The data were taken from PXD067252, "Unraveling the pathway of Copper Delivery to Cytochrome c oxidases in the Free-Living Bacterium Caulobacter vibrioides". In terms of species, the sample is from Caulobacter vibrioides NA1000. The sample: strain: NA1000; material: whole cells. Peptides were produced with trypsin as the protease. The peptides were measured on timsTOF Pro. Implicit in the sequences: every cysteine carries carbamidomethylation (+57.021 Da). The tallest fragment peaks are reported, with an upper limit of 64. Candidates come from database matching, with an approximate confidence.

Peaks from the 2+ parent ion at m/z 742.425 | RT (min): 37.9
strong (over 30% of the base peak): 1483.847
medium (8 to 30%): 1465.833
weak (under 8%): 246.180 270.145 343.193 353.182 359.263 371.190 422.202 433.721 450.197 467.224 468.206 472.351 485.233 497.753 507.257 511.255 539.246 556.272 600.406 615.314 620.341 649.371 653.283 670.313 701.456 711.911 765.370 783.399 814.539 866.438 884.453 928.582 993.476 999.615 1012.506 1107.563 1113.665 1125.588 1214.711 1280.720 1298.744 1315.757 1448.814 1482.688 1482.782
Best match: PATTNANITQLLVK [firm, 99%]
PTMs: none
Elemental formula: C65H114N18O21
Share of listed intensity explained: 84%
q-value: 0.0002
Neutral mass: 1482.835 Da
Fragment assignments: 246.180 [y2+]; 270.145 [b3+]; 353.182 [b4-H2O+]; 359.263 [y3+]; 371.190 [b4+]; 467.224 [b5-H2O+]; 468.206 [b5-NH3+]; 472.351 [y4+]; 485.233 [b5+]; 539.246 [b6-NH3+]; 556.272 [b6+]; 600.406 [y5+]; 649.371 [y12-H2O++]; 653.283 [b7-NH3+]; 670.313 [b7+]; 701.456 [y6+]; 783.399 [b8+]; 814.539 [y7+]; 866.438 [b9-H2O+]; 884.453 [b9+]; 928.582 [y8+]; 999.615 [y9+]; 1012.506 [b10+]; 1107.563 [b11-H2O+]; 1113.665 [y10+]; 1125.588 [b11+]; 1214.711 [y11+]; 1298.744 [y12-NH3+]; 1315.757 [y12+]; 1483.847 [parent+]